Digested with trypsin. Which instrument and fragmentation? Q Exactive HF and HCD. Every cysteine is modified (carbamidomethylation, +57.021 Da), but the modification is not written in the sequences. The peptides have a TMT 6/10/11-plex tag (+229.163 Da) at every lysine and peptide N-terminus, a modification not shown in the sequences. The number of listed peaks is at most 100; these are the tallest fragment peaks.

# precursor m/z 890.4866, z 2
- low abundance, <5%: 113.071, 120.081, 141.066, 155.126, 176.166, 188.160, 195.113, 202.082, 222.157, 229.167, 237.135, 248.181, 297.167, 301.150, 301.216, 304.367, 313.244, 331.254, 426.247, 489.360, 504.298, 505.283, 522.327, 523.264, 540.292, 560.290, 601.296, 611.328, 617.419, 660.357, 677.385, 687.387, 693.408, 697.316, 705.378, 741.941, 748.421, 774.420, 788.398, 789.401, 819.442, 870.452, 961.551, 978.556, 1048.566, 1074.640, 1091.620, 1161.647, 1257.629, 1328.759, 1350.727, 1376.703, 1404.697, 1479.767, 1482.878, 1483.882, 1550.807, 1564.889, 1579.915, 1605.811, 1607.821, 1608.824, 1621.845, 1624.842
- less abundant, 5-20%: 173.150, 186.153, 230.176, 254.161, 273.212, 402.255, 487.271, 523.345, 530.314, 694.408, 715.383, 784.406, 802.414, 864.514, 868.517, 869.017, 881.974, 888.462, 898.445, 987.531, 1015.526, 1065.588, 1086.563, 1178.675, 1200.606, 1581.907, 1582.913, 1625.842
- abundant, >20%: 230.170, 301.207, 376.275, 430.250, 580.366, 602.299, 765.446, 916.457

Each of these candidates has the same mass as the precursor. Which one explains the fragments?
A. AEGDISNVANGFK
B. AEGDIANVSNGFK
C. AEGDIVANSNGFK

A (AEGDISNVANGFK). Matched b and y ions per candidate: 23 for A, 17 for B and 17 for C.

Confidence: 0.99
Peaks accounted for: 120.081 [imm(F)]; 202.082 [internal-SN]; 230.170 [intact tag]; 273.212 [a1]; 301.150 [internal-SNV]; 301.207 [b1]; 376.275 [y1]; 402.255 [a2]; 430.250 [b2]; 487.271 [b3]; 523.345 [y2]; 580.366 [y3]; 602.299 [b4]; 677.385 [y4-NH3]; 687.387 [a5]; 694.408 [y4]; 715.383 [b5]; 748.421 [y5-NH3]; 765.446 [y5]; 774.420 [a6]; 784.406 [b6-H2O]; 802.414 [b6]; 864.514 [y6]; 881.974 [precursor-NH3^2]; 888.462 [a7]; 898.445 [b7-H2O]; 916.457 [b7]; 978.556 [y7]; 987.531 [a8]; 1015.526 [b8]; 1048.566 [y8-NH3]; 1065.588 [y8]; 1086.563 [b9]; 1161.647 [y9-NH3]; 1178.675 [y9]; 1200.606 [b10]; 1257.629 [b11]; 1350.727 [y11]; 1376.703 [a12]; 1404.697 [b12]; 1479.767 [y12]